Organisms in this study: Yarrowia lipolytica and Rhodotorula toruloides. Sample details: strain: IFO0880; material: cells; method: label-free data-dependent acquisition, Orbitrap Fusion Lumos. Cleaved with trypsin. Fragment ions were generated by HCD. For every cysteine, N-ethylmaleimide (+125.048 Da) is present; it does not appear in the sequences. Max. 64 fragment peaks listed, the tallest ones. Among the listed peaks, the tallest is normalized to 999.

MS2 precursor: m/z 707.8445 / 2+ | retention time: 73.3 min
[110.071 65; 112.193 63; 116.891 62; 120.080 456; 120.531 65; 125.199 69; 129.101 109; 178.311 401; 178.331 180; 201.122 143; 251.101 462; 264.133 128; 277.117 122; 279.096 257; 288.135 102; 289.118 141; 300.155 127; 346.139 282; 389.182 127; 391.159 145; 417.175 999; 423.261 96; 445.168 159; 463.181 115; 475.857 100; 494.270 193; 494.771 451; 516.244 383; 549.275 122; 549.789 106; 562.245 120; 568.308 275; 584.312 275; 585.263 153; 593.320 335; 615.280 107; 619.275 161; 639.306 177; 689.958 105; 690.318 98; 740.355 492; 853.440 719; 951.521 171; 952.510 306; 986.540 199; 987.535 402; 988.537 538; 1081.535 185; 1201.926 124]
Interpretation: EGFEVLTSTFER
Reliability: 0.90
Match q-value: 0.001
What each peak is:
[110.071 65 (?); 112.193 63 (?); 116.891 62 (?); 120.080 456 (imm. F); 120.531 65 (?); 125.199 69 (?); 129.101 109 (?); 178.311 401 (?); 178.331 180 (?); 201.122 143 (?); 251.101 462 (?); 264.133 128 (?); 277.117 122 (?); 279.096 257 (?); 288.135 102 (?); 289.118 141 (?); 300.155 127 (?); 346.139 282 (?); 389.182 127 (?); 391.159 145 (?); 417.175 999 (?); 423.261 96 (?); 445.168 159 (b4-18); 463.181 115 (b4); 475.857 100 (?); 494.270 193 (?); 494.771 451 (?); 516.244 383 (?); 549.275 122 (?); 549.789 106 (?); 562.245 120 (b5); 568.308 275 (?); 584.312 275 (?); 585.263 153 (?); 593.320 335 (?); 615.280 107 (?); 619.275 161 (?); 639.306 177 (y5); 689.958 105 (?); 690.318 98 (?); 740.355 492 (y6); 853.440 719 (y7); 951.521 171 (?); 952.510 306 (y8); 986.540 199 (?); 987.535 402 (?); 988.537 538 (?); 1081.535 185 (y9); 1201.926 124 (?)]